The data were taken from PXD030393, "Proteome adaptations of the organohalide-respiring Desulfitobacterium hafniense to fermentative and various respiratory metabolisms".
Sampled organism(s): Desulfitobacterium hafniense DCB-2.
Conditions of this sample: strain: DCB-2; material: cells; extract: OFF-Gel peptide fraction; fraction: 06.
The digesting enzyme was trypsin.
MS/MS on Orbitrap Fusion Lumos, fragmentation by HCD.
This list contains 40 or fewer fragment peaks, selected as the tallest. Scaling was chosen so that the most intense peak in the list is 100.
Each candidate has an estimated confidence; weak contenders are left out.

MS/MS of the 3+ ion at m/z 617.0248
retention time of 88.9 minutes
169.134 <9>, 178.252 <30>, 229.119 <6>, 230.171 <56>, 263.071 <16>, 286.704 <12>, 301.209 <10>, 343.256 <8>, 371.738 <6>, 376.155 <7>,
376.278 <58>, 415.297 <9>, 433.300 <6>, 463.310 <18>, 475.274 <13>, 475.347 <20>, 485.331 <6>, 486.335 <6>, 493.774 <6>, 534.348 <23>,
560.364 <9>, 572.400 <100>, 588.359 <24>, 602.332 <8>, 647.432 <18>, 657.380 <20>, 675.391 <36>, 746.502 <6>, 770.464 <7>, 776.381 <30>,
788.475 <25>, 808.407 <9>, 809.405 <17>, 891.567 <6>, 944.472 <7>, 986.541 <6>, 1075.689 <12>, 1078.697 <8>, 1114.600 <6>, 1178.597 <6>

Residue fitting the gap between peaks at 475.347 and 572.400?
The gap amounts to 97.053; the matching residue is proline (P) at residue mass 97.053.

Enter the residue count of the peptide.
14 residues long.

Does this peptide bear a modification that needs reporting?
Yes, this peptide has a TMT 6/10/11-plex tag on the N-terminus, oxidation on M7 and a TMT 6/10/11-plex tag on K14.

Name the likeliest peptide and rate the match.
[TMT6plex]-GSTLSLM[Oxidation]DAGVPVK[TMT6plex] (0.99)

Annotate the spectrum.
230.171 (whole tag) | 263.071 (internal-M[Oxidation]D) | 286.704 (y3++) | 376.155 (internal-LM[Oxidation]D) | 376.278 (y1+) | 475.274 (b3+) | 475.347 (y2+) | 560.364 (a4+) | 572.400 (y3+) | 588.359 (b4+) | 657.380 (b5-H2O+) | 675.391 (b5+) | 770.464 (b6-H2O+) | 788.475 (b6+) | 986.541 (b8-CH4SO+) | 1114.600 (b10-CH4SO+) | 1178.597 (b10+)

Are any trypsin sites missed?
No, none.